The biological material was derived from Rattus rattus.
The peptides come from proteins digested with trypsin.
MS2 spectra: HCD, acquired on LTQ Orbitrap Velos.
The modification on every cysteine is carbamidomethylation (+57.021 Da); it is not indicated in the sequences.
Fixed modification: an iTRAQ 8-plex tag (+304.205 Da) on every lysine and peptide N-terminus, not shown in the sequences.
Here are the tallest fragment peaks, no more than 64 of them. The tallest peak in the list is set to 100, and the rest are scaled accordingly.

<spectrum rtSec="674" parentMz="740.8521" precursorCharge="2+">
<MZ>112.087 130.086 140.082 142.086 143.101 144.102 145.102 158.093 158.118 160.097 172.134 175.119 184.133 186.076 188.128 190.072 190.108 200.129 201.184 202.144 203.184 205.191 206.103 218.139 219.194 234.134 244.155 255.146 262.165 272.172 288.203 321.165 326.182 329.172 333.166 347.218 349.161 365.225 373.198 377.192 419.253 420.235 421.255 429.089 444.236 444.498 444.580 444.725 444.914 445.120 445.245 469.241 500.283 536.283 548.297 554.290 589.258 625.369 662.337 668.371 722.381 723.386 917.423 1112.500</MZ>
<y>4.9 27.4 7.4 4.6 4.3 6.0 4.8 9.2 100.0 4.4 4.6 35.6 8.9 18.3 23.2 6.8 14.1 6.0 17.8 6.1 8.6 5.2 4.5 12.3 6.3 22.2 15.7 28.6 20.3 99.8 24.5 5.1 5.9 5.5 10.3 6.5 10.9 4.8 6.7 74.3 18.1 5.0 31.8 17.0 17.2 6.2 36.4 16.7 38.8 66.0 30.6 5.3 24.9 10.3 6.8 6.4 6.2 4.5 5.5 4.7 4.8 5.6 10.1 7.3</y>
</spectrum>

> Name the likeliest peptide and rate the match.
NENGM[Oxidation]DVEPR (99%)

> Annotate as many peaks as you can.
- 175.119: y1
- 272.172: y2
- 500.283: y4
- 419.253: b1
- 548.297: b2
- 662.337: b3
- 158.093: y1-17
- 255.146: y2-17
- 917.423: b6-64
- 112.087: immonium R-17

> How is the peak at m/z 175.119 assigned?
m/z: 175.119 | Ion: y1 | Description: the last residue (R), charge 1+

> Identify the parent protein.
Transmembrane protein 237 (Tmem237, A0ABK0L348, Rattus norvegicus), residues 111 to 120.